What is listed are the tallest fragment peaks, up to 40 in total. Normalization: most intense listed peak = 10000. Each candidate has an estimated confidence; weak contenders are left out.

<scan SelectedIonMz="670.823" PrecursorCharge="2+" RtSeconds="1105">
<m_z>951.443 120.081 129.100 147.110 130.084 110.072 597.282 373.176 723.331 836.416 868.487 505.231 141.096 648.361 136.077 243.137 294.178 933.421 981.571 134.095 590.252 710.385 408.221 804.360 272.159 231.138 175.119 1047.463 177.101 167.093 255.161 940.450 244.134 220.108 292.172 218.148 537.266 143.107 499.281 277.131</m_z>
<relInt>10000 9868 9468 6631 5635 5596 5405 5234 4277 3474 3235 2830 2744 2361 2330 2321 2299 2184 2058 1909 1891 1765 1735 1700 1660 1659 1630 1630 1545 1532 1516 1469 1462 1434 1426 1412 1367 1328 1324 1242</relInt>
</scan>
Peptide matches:
1. FK[Glutaryl]DLGEENFK (fair, 65%)
Measured neutral mass: 1339.631 Da
Peak labels: imm F 120.081 | y1-17 130.084 | y1 147.110 | y2 294.178 | b2-17 373.176 | y3 408.221 | b3 505.231 | y4 537.266 | y9^2+ 597.282 | y6 723.331 | y7 836.416 | b7 933.421 | y8 951.443 | b8 1047.463

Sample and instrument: The biological material was derived from Homo sapiens. Sample conditions: material: amniotic fluid. Cleavage enzyme: trypsin. Mass spectrometer: Orbitrap Exploris 480.